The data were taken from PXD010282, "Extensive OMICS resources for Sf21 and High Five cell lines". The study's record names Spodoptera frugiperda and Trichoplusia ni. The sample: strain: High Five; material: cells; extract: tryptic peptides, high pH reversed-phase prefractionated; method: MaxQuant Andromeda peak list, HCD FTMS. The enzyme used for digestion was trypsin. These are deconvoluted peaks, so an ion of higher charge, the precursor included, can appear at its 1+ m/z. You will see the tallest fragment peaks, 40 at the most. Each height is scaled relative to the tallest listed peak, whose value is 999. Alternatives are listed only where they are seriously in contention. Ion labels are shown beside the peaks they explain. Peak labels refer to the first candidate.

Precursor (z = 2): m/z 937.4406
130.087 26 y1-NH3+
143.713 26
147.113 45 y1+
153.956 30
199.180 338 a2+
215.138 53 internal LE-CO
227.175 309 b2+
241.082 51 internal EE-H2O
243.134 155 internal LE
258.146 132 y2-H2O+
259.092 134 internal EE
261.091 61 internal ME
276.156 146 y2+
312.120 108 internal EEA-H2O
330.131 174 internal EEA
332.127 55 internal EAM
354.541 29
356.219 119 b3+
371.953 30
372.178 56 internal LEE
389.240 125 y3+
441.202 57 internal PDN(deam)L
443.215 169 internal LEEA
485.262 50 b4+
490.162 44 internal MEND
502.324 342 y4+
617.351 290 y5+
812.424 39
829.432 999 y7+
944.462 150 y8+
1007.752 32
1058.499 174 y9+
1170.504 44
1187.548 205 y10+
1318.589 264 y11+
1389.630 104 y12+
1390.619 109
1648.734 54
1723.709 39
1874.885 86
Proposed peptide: ILEEAMENDPDN(deam)LIEK (0.99)
PTMs: deamidation on N12
Precursor mass error: +0.2 ppm
From protein: Sterol carrier protein 2 (LOC113497353, A0A7E5VWG5)
Location: 421-436
Taxon: Trichoplusia ni
Precursor neutral mass: 1872.867 Da